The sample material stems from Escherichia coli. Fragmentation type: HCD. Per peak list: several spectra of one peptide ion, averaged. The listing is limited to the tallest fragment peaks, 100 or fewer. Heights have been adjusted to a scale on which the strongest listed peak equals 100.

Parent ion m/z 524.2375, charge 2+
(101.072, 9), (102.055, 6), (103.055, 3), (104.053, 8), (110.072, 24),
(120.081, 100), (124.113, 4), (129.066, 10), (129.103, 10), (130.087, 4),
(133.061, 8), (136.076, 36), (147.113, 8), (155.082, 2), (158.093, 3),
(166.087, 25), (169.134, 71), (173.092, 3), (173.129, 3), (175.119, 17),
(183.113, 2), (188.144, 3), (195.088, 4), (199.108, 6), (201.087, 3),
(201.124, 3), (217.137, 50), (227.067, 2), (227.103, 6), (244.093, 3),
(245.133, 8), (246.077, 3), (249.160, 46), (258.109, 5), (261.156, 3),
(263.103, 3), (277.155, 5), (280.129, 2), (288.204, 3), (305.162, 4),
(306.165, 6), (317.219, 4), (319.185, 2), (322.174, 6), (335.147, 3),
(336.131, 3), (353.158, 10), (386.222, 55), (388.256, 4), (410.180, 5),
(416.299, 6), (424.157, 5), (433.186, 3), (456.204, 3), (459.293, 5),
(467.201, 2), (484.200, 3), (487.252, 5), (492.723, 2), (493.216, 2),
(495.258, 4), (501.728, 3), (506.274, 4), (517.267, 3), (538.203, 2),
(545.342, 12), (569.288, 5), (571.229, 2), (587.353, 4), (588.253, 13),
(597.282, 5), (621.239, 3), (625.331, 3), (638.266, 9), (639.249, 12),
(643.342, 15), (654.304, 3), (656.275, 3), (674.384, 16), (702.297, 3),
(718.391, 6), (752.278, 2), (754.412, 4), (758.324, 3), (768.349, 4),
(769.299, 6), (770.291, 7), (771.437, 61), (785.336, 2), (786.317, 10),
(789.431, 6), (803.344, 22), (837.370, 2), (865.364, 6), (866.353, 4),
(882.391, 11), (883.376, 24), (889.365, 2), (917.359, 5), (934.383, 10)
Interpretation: LMTNHGGGNF - confident, 99%
PTMs: none | Formula: C44H66N14O14S | Monoisotopic mass: 1046.4604 Da | Matched intensity: 36% | From protein: Histidine--tRNA ligase (hisS, P60906) | Position in protein: 360-369 | Order not shown by the fragments: none
Peak labels: {"104.053": "imm(M)", "110.072": "imm(H)", "120.081": "imm(F)", "166.087": "y1+", "217.137": "a2+", "245.133": "b2+", "263.103": "y2-NH3+", "280.129": "y2+", "335.147": "int. TNH-H2O", "353.158": "int. TNH", "410.180": "int. TNHG", "433.186": "b9-NH3++", "484.200": "int. MTNH", "569.288": "a5+", "571.229": "y6-NH3+", "588.253": "y6+", "597.282": "b5+", "654.304": "b6+", "702.297": "y7+", "768.349": "b8+", "785.336": "y8-H2O+", "786.317": "y8-NH3+", "803.344": "y8+", "865.364": "b9-NH3+", "866.353": "b9-NH3+ 13C", "882.391": "b9+", "917.359": "y9-NH3+", "934.383": "y9+"}